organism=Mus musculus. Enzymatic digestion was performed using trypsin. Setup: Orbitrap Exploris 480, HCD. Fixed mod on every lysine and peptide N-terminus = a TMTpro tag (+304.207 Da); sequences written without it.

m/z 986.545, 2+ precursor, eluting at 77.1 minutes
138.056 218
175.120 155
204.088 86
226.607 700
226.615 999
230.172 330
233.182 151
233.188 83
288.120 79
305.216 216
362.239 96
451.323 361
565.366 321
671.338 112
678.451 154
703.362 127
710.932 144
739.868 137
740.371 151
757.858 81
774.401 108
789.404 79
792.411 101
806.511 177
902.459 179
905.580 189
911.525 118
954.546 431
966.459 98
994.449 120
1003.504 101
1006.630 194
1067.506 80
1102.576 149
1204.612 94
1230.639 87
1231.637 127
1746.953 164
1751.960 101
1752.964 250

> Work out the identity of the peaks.
mz,ion
451.323,y1
565.366,y2
678.451,y3
806.511,y4
905.580,y5
1006.630,y6
362.239,b1
966.459,b6
1067.506,b7
703.362,b4-CH4SO
774.401,b5-CH4SO
902.459,b6-CH4SO
1003.504,b7-CH4SO
1102.576,b8-CH4SO
1230.639,b9-CH4SO
954.546,precursor-CH4SO²⁺
305.216,tag ion
1231.637,b9-CH4SO isotope

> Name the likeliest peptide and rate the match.
GM[+15.9949]EEAQTVQLNK [0.99]

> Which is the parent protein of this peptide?
Vacuolar protein sorting-associated protein 37B (Vps37b, Q8R0J7), residues 34 to 45.

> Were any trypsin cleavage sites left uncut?
Count: 0.

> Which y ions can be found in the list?
y1, y2, y3, y4, y5 and y6.